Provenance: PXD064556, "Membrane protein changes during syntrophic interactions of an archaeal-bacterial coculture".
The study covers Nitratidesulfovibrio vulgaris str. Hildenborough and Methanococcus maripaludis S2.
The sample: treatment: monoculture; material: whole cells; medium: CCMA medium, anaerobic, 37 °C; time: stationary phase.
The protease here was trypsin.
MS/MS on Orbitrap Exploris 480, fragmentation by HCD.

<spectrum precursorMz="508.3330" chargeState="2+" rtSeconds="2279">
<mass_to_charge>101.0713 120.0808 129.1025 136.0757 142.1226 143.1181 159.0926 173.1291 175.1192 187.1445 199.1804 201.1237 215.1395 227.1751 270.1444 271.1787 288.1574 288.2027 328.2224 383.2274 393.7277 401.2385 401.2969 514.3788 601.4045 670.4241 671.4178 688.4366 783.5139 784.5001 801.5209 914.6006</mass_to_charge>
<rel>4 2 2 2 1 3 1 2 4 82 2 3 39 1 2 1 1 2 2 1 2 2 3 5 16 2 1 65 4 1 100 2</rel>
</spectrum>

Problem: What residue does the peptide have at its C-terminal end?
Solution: Arginine, written R.

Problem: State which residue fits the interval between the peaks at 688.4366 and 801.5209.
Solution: The residue matching the gap of 113.0843 is leucine or isoleucine (L/I), residue mass 113.0841.

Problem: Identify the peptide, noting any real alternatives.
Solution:
  TLLSSLIIR, confident, 99%

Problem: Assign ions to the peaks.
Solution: 173.1291 is internal LS-CO, 175.1192 is y1, 187.1445 is a2, 199.1804 is internal LL-CO, 201.1237 is internal LS, 215.1395 is b2, 227.1751 is internal LL, 270.1444 is internal LSS-H2O, 271.1787 is y2-NH3, 288.1574 is internal LSS, 288.2027 is y2, 328.2224 is b3, 401.2385 is internal LLSS, 601.4045 is y5, 670.4241 is y6-H2O, 688.4366 is y6, 783.5139 is y7-H2O, 784.5001 is y7-NH3, 801.5209 is y7, 914.6006 is y8

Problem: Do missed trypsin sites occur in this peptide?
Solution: None.